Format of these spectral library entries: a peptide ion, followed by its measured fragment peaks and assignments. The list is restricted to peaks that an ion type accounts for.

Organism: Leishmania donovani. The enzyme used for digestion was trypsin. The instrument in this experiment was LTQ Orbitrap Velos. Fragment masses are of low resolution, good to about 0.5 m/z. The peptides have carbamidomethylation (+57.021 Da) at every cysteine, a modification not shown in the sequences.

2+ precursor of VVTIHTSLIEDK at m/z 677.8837
395.3/22 "b4-18"
413.3/93 "b4"
504.3/57 "y4"
528.4/100 "y9^2+"
579.0/21 "y10^2+"
617.4/25 "y5"
704.4/19 "y6"
805.5/36 "y7"
942.6/61 "y8"
946.7/31 "b9-18"
Confidence: 99%

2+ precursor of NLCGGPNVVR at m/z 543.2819
158.1/9 "y1-17"
175.1/23 "y1"
200.2/37 "a2"
228.1/23 "b2"
274.2/17 "y2"
373.4/8 "y3"
388.2/48 "b3"
474.2/10 "a5"
502.2/11 "b5"
584.4/13 "y5"
641.5/30 "y6"
698.5/100 "y7"
858.5/93 "y8"
893.4/9 "b9-18"
Confidence: 99%

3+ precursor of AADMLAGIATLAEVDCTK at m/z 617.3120
248.1/12 "y2"
258.1/20 "b3"
389.1/17 "b4"
408.2/38 "y3"
502.2/30 "b5"
523.2/91 "y4"
573.3/60 "b6"
622.2/20 "y5"
733.3/17 "y6-18"
743.3/43 "b8"
751.3/75 "y6"
805.2/13 "y7-17"
822.3/100 "y7"
897.5/34 "b10-18"
915.4/18 "b10"
1036.5/12 "y9"
1228.6/18 "b13"
Confidence: 99%

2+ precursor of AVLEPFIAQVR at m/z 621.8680
284.1/5 "b3"
402.5/4 "y3"
413.3/26 "b4"
473.3/23 "y4"
492.3/10 "b5-18"
510.4/6 "b5"
733.4/4 "y6"
770.6/4 "b7"
830.4/100 "y7"
959.5/4 "y8"
1072.6/9 "y9"
Confidence: 99%

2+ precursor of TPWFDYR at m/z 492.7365
159.0/7 "imm(W)"
171.1/12 "a2"
175.2/15 "y1"
338.1/100 "y2"
385.2/9 "b3"
600.3/22 "y4"
629.4/7 "b5-18"
647.3/71 "b5"
786.4/11 "y5"
Confidence: 99%

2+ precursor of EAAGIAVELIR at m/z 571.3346
175.1/12 "y1"
288.1/11 "y2"
311.1/24 "b4-18"
401.3/9 "y3"
414.2/14 "a5"
424.2/33 "b5-18"
442.2/20 "b5"
485.3/14 "a6"
495.2/19 "b6-18"
530.3/50 "y4"
594.4/9 "b7-18"
629.3/26 "y5"
700.4/100 "y6"
741.3/9 "b8"
854.6/9 "b9"
949.5/12 "b10-18"
Confidence: 99%